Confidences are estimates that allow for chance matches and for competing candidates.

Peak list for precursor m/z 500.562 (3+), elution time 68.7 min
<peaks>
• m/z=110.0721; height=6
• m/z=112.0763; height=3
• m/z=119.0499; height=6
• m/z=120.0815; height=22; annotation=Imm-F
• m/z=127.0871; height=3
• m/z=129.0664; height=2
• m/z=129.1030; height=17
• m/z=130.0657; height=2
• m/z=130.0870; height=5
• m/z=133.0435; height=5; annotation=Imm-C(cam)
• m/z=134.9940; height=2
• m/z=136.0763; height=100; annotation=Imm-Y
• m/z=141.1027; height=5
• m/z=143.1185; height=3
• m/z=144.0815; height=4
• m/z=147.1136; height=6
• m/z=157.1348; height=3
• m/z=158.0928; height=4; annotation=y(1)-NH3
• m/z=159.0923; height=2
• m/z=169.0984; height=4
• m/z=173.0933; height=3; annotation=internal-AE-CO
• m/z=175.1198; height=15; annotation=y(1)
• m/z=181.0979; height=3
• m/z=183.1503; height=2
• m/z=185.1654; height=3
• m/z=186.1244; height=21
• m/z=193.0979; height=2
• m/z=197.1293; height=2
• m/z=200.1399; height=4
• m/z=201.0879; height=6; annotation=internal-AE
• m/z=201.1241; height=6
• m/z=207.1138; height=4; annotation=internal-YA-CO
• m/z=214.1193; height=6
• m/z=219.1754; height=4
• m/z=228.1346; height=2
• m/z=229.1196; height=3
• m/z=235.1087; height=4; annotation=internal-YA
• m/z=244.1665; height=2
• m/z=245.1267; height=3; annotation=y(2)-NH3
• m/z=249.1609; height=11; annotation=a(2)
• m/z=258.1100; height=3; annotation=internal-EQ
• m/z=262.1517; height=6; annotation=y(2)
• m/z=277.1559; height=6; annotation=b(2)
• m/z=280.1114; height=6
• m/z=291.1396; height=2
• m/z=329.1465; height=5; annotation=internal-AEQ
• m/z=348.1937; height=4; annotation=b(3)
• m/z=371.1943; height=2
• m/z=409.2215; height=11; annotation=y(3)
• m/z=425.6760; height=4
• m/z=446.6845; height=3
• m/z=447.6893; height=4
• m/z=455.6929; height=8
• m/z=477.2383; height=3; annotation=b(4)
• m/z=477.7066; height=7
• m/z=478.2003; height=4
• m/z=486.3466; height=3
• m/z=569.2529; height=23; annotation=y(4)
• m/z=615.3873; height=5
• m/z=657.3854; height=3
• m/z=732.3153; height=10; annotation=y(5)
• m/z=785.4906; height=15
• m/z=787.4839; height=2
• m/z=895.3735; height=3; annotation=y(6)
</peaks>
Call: LYAEQYYC[+57.0215]FSR (99%)
PTMs: carbamidomethylation on C8
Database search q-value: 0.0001
Source protein: Putative PQQ biosynthesis protein C (pqqC, Q1PYI1)
Species: Kuenenia stuttgartiensis

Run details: Organisms in this study: Candidatus Kuenenia stuttgartensis and Candidatus Brocadia sapporoensis. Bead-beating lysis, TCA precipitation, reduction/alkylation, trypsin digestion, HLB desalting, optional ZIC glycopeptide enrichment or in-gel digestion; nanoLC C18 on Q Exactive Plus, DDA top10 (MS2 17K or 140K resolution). The sample: material: enrichment culture biomass. Peptides were produced with trypsin as the protease. Fragmented by HCD.